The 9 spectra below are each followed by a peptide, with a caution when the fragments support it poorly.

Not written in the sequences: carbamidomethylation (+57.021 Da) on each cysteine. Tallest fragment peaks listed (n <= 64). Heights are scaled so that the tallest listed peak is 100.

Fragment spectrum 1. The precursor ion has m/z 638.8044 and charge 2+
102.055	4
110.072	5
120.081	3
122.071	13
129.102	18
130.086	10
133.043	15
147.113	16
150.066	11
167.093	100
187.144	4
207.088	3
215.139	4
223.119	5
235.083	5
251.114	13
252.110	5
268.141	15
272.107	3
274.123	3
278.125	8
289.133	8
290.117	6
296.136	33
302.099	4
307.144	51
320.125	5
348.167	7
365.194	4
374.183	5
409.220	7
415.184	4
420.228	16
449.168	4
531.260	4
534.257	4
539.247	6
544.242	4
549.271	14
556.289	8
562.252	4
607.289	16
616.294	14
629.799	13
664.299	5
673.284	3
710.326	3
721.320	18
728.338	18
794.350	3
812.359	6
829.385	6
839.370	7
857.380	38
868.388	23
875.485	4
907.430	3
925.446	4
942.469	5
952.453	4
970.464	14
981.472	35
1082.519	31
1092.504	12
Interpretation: no confident match

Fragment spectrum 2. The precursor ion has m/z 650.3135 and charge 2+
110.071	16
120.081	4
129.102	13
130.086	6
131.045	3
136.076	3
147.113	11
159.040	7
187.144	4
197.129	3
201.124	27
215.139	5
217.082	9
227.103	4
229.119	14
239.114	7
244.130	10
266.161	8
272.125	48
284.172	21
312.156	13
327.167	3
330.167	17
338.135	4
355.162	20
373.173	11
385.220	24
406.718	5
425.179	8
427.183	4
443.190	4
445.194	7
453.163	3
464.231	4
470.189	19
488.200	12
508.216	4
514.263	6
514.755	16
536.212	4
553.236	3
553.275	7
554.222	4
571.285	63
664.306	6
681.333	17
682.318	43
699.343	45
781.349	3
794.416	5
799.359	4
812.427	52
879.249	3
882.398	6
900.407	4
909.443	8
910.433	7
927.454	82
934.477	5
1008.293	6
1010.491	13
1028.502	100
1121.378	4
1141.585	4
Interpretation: [Acetyl]-DITDIQGETHK at M+1
Match probability: 0.99
Mods: acetylation on the N-terminus; Monoisotopic mass: 1297.6150 Da; Explained intensity: 75%
Fragment matches:
110.071	16	immonium H
120.081	4	unassigned
129.102	13	y1-H2O
130.086	6	y1-NH3
131.045	3	unassigned
136.076	3	unassigned
147.113	11	y1
159.040	7	unassigned
187.144	4	int(IT-CO)
197.129	3	int(IT-H2O)
201.124	27	int(DI-CO)
215.139	5	int(IT)
217.082	9	int(TD)
227.103	4	unassigned
229.119	14	int(DI)
239.114	7	int(TH)
244.130	10	unassigned
266.161	8	y2-H2O
272.125	48	unassigned
284.172	21	y2
312.156	13	int(ITD-H2O)
327.167	3	unassigned
330.167	17	int(ITD)
338.135	4	unassigned
355.162	20	unassigned
373.173	11	unassigned
385.220	24	y3
406.718	5	y7++
425.179	8	int(GETH)
427.183	4	unassigned
443.190	4	unassigned
445.194	7	unassigned
453.163	3	unassigned
464.231	4	y8++
470.189	19	unassigned
488.200	12	unassigned
508.216	4	unassigned
514.263	6	y4
514.755	16	y9++
536.212	4	unassigned
553.236	3	unassigned
553.275	7	y5-H2O
554.222	4	unassigned
571.285	63	y5
664.306	6	unassigned
681.333	17	y6-H2O
682.318	43	y6-NH3
699.343	45	y6
781.349	3	unassigned
794.416	5	y7-H2O
799.359	4	unassigned
812.427	52	y7
879.249	3	unassigned
882.398	6	unassigned
900.407	4	unassigned
909.443	8	y8-H2O
910.433	7	y8-NH3
927.454	82	y8
934.477	5	unassigned
1008.293	6	unassigned
1010.491	13	y9-H2O
1028.502	100	y9
1121.378	4	unassigned
1141.585	4	y10

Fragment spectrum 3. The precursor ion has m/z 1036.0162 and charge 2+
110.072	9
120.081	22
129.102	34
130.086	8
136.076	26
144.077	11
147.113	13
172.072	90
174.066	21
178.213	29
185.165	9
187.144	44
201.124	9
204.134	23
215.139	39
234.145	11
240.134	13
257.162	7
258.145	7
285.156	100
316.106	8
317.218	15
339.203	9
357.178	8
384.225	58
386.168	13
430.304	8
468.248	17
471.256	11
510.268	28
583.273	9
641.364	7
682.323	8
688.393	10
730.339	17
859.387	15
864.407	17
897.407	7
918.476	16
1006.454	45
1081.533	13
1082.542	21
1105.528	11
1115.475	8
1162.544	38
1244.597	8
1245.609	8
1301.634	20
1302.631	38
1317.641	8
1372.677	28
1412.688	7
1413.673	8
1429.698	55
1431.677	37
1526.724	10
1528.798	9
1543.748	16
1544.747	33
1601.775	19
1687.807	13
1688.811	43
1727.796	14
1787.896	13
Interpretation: [Acetyl]-Q[Deamidated]IVSGLEGYYTEEELLGK
Match probability: 0.90
Mods: acetylation on the N-terminus and deamidation on Q1; Monoisotopic mass: 2070.0045 Da; Mass error: +6.4 ppm; Explained intensity: 25%
Fragment matches:
110.072	9	unassigned
120.081	22	unassigned
129.102	34	y1-H2O
130.086	8	y1-NH3
136.076	26	immonium Y
144.077	11	unassigned
147.113	13	y1
172.072	90	unassigned
174.066	21	unassigned
178.213	29	unassigned
185.165	9	unassigned
187.144	44	unassigned
201.124	9	unassigned
204.134	23	y2
215.139	39	unassigned
234.145	11	unassigned
240.134	13	int(SGL-H2O)
257.162	7	unassigned
258.145	7	int(SGL)
285.156	100	unassigned
316.106	8	unassigned
317.218	15	y3
339.203	9	unassigned
357.178	8	int(GLEG)
384.225	58	unassigned
386.168	13	unassigned
430.304	8	y4
468.248	17	unassigned
471.256	11	b4
510.268	28	b5-H2O
583.273	9	unassigned
641.364	7	b6
682.323	8	unassigned
688.393	10	y6
730.339	17	unassigned
859.387	15	unassigned
864.407	17	unassigned
897.407	7	unassigned
918.476	16	y8
1006.454	45	unassigned
1081.533	13	y9
1082.542	21	unassigned
1105.528	11	unassigned
1115.475	8	unassigned
1162.544	38	unassigned
1244.597	8	y10
1245.609	8	y10 isotope
1301.634	20	y11
1302.631	38	unassigned
1317.641	8	unassigned
1372.677	28	unassigned
1412.688	7	y12-H2O
1413.673	8	y12-NH3
1429.698	55	unassigned
1431.677	37	unassigned
1526.724	10	y13-NH3
1528.798	9	unassigned
1543.748	16	y13
1544.747	33	unassigned
1601.775	19	unassigned
1687.807	13	y15
1688.811	43	unassigned
1727.796	14	unassigned
1787.896	13	unassigned

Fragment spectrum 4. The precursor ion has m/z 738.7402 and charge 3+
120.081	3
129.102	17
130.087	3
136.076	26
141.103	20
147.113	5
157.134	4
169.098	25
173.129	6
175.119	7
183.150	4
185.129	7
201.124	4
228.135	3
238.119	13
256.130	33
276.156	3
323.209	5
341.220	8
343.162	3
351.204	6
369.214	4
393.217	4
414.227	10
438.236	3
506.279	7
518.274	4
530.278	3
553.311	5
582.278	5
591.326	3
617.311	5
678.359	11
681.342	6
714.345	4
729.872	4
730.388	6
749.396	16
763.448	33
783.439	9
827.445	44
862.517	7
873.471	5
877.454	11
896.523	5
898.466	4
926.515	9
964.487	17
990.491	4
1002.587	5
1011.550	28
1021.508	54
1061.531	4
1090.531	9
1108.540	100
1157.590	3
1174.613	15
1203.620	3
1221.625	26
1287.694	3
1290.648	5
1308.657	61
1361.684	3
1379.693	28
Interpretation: IAIKENNIDYIVPLSHM[Oxidation]VK at M+1
Match probability: 0.99
Mods: oxidation on M17; Monoisotopic mass: 2212.1926 Da; Explained intensity: 34%
Fragment matches:
120.081	3	unassigned
129.102	17	y1-H2O
130.087	3	y1-NH3
136.076	26	immonium Y
141.103	20	unassigned
147.113	5	y1
157.134	4	a2
169.098	25	unassigned
173.129	6	unassigned
175.119	7	unassigned
183.150	4	unassigned
185.129	7	b2
201.124	4	unassigned
228.135	3	unassigned
238.119	13	unassigned
256.130	33	unassigned
276.156	3	unassigned
323.209	5	unassigned
341.220	8	unassigned
343.162	3	int(NID)
351.204	6	unassigned
369.214	4	unassigned
393.217	4	y3
414.227	10	y7++
438.236	3	unassigned
506.279	7	b9++
518.274	4	unassigned
530.278	3	y4
553.311	5	y5-CH4SO
582.278	5	int(PLSHM[Oxidation])
591.326	3	unassigned
617.311	5	y5
678.359	11	unassigned
681.342	6	int(PLSHM[Oxidation]V)
714.345	4	unassigned
729.872	4	unassigned
730.388	6	y6
749.396	16	unassigned
763.448	33	y7-CH4SO
783.439	9	b7
827.445	44	y7
862.517	7	y8-CH4SO
873.471	5	unassigned
877.454	11	unassigned
896.523	5	b8
898.466	4	unassigned
926.515	9	y8
964.487	17	unassigned
990.491	4	unassigned
1002.587	5	unassigned
1011.550	28	b9
1021.508	54	unassigned
1061.531	4	unassigned
1090.531	9	unassigned
1108.540	100	unassigned
1157.590	3	b10-NH3
1174.613	15	b10
1203.620	3	unassigned
1221.625	26	unassigned
1287.694	3	b11
1290.648	5	unassigned
1308.657	61	unassigned
1361.684	3	unassigned
1379.693	28	unassigned

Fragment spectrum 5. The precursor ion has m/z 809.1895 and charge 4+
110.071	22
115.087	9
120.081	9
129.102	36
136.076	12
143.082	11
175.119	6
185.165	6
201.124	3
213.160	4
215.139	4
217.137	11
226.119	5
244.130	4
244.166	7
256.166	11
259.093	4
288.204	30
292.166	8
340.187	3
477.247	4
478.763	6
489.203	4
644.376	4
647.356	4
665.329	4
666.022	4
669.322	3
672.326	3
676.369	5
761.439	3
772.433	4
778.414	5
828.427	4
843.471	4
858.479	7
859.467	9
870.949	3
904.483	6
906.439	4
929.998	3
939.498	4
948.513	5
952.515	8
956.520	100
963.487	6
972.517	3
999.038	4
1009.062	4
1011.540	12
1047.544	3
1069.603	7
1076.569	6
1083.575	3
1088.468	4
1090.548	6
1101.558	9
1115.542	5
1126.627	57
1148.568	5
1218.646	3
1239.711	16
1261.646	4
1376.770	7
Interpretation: [Acetyl]-VIYKEIDADKISTPLEHIGIPSQQIDLR
Match probability: 0.99
Mods: acetylation on the N-terminus; Monoisotopic mass: 3232.7343 Da; Mass error: -1.7 ppm; Explained intensity: 57%
Fragment matches:
110.071	22	immonium H
115.087	9	unassigned
120.081	9	unassigned
129.102	36	unassigned
136.076	12	immonium Y
143.082	11	unassigned
175.119	6	y1
185.165	6	unassigned
201.124	3	int(IS)
213.160	4	unassigned
215.139	4	unassigned
217.137	11	unassigned
226.119	5	unassigned
244.130	4	int(DK)
244.166	7	unassigned
256.166	11	unassigned
259.093	4	unassigned
288.204	30	y2
292.166	8	int(YK)
340.187	3	int(PLE)
477.247	4	int(PLEH)
478.763	6	y8++
489.203	4	unassigned
644.376	4	y5
647.356	4	int(PLEHIG)
665.329	4	unassigned
666.022	4	unassigned
669.322	3	int(PSQQID)
672.326	3	unassigned
676.369	5	unassigned
761.439	3	unassigned
772.433	4	y6
778.414	5	unassigned
828.427	4	unassigned
843.471	4	unassigned
858.479	7	y15++
859.467	9	y7
870.949	3	unassigned
904.483	6	unassigned
906.439	4	unassigned
929.998	3	unassigned
939.498	4	unassigned
948.513	5	unassigned
952.515	8	y17++
956.520	100	y8
963.487	6	unassigned
972.517	3	unassigned
999.038	4	unassigned
1009.062	4	y18++
1011.540	12	unassigned
1047.544	3	unassigned
1069.603	7	y9
1076.569	6	unassigned
1083.575	3	unassigned
1088.468	4	unassigned
1090.548	6	unassigned
1101.558	9	unassigned
1115.542	5	unassigned
1126.627	57	y10
1148.568	5	unassigned
1218.646	3	unassigned
1239.711	16	y11
1261.646	4	unassigned
1376.770	7	y12

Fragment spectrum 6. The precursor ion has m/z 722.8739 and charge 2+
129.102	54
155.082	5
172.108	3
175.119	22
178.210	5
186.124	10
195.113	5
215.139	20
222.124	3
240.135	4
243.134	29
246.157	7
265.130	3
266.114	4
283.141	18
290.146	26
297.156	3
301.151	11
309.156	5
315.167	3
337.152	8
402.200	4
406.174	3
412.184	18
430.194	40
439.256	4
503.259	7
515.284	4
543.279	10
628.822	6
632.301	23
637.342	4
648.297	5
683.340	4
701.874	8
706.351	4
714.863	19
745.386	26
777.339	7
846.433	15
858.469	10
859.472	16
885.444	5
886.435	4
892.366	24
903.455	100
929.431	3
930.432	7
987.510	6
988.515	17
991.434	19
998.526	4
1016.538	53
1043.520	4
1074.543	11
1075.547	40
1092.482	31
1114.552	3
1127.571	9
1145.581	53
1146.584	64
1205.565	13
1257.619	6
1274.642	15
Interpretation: unassigned

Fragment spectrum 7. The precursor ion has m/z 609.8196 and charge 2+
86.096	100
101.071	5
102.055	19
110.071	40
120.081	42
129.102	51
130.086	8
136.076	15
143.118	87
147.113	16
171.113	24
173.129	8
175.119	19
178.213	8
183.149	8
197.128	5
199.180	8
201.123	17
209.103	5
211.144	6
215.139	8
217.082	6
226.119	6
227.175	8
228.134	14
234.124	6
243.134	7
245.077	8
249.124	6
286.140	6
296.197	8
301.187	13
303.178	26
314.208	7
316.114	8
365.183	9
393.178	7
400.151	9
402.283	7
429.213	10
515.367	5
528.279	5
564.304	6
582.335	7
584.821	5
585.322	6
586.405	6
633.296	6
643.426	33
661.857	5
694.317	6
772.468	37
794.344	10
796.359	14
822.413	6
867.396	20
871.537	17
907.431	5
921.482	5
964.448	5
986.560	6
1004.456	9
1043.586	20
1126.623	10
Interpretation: [Acetyl]-MGDVEGALKVR at M+2
Match probability: 0.90
Mods: acetylation on the N-terminus; Monoisotopic mass: 1215.6282 Da; Explained intensity: 30%
Fragment matches:
86.096	100	immonium L/I
101.071	5	unassigned
102.055	19	immonium E
110.071	40	unassigned
120.081	42	unassigned
129.102	51	unassigned
130.086	8	unassigned
136.076	15	unassigned
143.118	87	unassigned
147.113	16	unassigned
171.113	24	unassigned
173.129	8	unassigned
175.119	19	y1
178.213	8	unassigned
183.149	8	unassigned
197.128	5	unassigned
199.180	8	unassigned
201.123	17	unassigned
209.103	5	unassigned
211.144	6	unassigned
215.139	8	unassigned
217.082	6	unassigned
226.119	6	unassigned
227.175	8	unassigned
228.134	14	unassigned
234.124	6	unassigned
243.134	7	unassigned
245.077	8	unassigned
249.124	6	unassigned
286.140	6	int(VEG)
296.197	8	unassigned
301.187	13	unassigned
303.178	26	unassigned
314.208	7	unassigned
316.114	8	unassigned
365.183	9	unassigned
393.178	7	unassigned
400.151	9	unassigned
402.283	7	y3
429.213	10	unassigned
515.367	5	y4
528.279	5	unassigned
564.304	6	unassigned
582.335	7	unassigned
584.821	5	unassigned
585.322	6	unassigned
586.405	6	y5
633.296	6	unassigned
643.426	33	y6
661.857	5	unassigned
694.317	6	unassigned
772.468	37	y7
794.344	10	unassigned
796.359	14	unassigned
822.413	6	unassigned
867.396	20	unassigned
871.537	17	y8
907.431	5	unassigned
921.482	5	unassigned
964.448	5	unassigned
986.560	6	y9
1004.456	9	unassigned
1043.586	20	y10
1126.623	10	unassigned

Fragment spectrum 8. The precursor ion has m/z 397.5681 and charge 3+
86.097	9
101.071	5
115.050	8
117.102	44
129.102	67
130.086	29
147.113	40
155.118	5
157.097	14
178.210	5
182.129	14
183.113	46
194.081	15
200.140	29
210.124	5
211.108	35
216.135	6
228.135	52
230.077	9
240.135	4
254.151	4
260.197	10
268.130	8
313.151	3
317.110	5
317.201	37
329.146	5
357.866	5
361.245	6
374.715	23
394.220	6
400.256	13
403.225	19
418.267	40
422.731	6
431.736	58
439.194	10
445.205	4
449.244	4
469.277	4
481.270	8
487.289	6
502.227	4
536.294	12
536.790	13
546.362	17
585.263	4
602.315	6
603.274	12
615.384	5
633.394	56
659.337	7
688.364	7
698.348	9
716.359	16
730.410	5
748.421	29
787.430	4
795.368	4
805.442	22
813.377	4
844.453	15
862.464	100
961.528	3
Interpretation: unknown

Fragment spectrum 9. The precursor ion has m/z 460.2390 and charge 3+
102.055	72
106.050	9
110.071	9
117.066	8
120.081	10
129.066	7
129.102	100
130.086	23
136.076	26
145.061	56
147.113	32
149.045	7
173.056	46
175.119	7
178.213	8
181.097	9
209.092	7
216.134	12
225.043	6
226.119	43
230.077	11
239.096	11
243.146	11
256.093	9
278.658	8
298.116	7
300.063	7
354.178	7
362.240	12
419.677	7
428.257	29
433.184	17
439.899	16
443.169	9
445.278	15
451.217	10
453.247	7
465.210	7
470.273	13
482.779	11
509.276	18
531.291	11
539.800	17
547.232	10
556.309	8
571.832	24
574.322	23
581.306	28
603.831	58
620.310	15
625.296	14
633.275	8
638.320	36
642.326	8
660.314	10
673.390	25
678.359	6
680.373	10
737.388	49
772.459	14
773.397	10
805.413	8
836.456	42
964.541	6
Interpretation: [Acetyl]-EGANKVVEM[Oxidation]SKK at M+1
Match probability: 0.99
Mods: acetylation on the N-terminus and oxidation on M9; Monoisotopic mass: 1376.6970 Da; Explained intensity: 51%
Fragment matches:
102.055	72	immonium E
106.050	9	unassigned
110.071	9	unassigned
117.066	8	unassigned
120.081	10	unassigned
129.066	7	unassigned
129.102	100	y1-H2O
130.086	23	y1-NH3
136.076	26	unassigned
145.061	56	unassigned
147.113	32	y1
149.045	7	unassigned
173.056	46	unassigned
175.119	7	unassigned
178.213	8	unassigned
181.097	9	unassigned
209.092	7	unassigned
216.134	12	unassigned
225.043	6	unassigned
226.119	43	unassigned
230.077	11	unassigned
239.096	11	unassigned
243.146	11	unassigned
256.093	9	unassigned
278.658	8	unassigned
298.116	7	unassigned
300.063	7	unassigned
354.178	7	unassigned
362.240	12	y3
419.677	7	unassigned
428.257	29	unassigned
433.184	17	unassigned
439.899	16	unassigned
443.169	9	unassigned
445.278	15	y4-CH4SO
451.217	10	unassigned
453.247	7	unassigned
465.210	7	unassigned
470.273	13	unassigned
482.779	11	y8++
509.276	18	y4
531.291	11	y9-NH3++
539.800	17	y9++
547.232	10	unassigned
556.309	8	unassigned
571.832	24	y11-CH4SO++
574.322	23	y5-CH4SO
581.306	28	unassigned
603.831	58	y11++
620.310	15	y5-H2O
625.296	14	unassigned
633.275	8	unassigned
638.320	36	y5
642.326	8	unassigned
660.314	10	unassigned
673.390	25	y6-CH4SO
678.359	6	unassigned
680.373	10	unassigned
737.388	49	y6
772.459	14	y7-CH4SO
773.397	10	unassigned
805.413	8	unassigned
836.456	42	y7
964.541	6	unassigned

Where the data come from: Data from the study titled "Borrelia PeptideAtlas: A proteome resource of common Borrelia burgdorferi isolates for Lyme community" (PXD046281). The sample was obtained from Borreliella burgdorferi. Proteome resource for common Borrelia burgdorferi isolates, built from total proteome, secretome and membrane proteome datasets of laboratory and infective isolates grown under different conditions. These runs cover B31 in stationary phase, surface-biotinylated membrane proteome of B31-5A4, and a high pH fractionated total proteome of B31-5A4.